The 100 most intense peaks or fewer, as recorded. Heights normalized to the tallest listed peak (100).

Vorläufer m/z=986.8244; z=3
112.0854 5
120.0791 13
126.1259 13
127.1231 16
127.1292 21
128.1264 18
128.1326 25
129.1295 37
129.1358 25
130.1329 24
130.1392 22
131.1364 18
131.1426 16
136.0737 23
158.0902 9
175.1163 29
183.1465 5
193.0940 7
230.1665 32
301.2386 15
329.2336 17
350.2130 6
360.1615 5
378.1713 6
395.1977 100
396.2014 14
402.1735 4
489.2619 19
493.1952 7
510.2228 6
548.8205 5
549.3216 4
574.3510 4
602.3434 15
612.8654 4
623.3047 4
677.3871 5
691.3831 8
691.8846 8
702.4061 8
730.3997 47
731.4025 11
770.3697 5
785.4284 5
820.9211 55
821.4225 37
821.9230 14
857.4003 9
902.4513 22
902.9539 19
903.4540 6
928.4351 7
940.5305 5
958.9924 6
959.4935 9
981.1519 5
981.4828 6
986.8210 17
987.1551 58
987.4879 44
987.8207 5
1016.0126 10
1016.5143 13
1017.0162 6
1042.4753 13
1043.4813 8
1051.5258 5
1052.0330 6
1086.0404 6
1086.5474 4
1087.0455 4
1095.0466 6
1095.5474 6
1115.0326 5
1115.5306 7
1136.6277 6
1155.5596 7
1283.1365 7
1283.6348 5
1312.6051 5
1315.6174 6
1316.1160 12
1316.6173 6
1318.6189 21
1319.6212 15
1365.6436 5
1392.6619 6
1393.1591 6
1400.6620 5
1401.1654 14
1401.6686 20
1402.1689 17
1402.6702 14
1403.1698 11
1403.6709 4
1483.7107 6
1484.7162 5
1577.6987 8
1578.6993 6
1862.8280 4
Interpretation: (tmt)-VC(cam)LQPIRGVEGSDYINASFIDGYR
ID confidence: low
Other candidates: (tmt)-VC(cam)LQPIRGVEGSDYINASFLDGYR - low
The sequence fits with Ile and with Leu.
Measured neutral mass: 2957.451 Da
Labelled peaks under the best match: 112.09 imm R-NH3; 120.08 imm F; 126.13 reporter; 127.12 reporter; 127.13 reporter; 128.13 reporter; 128.13 reporter; 129.13 reporter; 129.14 reporter; 130.13 reporter; 130.14 reporter; 131.14 reporter; 131.14 reporter; 136.07 imm Y; 158.09 y1-NH3; 175.12 y1; 230.17 tag ion; 301.24 a1; 329.23 b1; 378.17 y3-NH3; 395.20 y3; 396.20 y3 M+1; 402.17 int. C(cam)LQ; 489.26 b2; 493.20 y4-NH3; 510.22 y4; 548.82 b7++; 549.32 b7++ M+1; 574.35 a3; 602.34 b3; 623.30 y5; 691.38 b10++; 691.88 b10++ M+1; 702.41 a4; 730.40 b4; 731.40 b4 M+1; 770.37 y6; 820.92 b13++; 821.42 b13++ M+1; 821.92 b13++ M+2; 857.40 y7; 902.45 b14++; 902.95 b14++ M+1; 903.45 b14++ M+2; 928.44 y8; 940.53 b6; 958.99 b15++; 959.49 b15++ M+1; 981.15 precursor-NH3+++; 981.48 precursor-NH3+++ M+1; 986.82 precursor+++; 987.16 precursor+++ M+1; 987.49 precursor+++ M+2; 987.82 precursor+++ M+3; 1016.01 b16++; 1016.51 b16++ M+1; 1017.02 b16++ M+2; 1042.48 y9; 1043.48 y9 M+1; 1051.53 b17++; 1052.03 b17++ M+1; 1086.04 b18-H2O++; 1086.55 b18-H2O++ M+1; 1087.05 b18-H2O++ M+2; 1095.05 b18++; 1095.55 b18++ M+1; 1115.03 y20++; 1115.53 y20++ M+1; 1136.63 b8-NH3; 1155.56 y10; 1315.62 y23++; 1316.12 y23++ M+1; 1316.62 y23++ M+2; 1318.62 y11; 1319.62 y11 M+1; 1392.66 b23++; 1393.16 b23++ M+1; 1577.70 y14; 1578.70 y14 M+1; 1862.83 y17

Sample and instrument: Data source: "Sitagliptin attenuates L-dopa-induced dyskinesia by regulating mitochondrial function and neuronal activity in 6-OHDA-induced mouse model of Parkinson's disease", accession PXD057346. The sample analysed here came from Mus musculus. Experimental condition: run type: fraction series; material: striatum; mixed conditions: vehicle + L-dopa and sitagliptin + L-dopa; fraction: fraction 09. Digest: trypsin. MS instrument: Orbitrap Exploris 240 | fragmentation: HCD.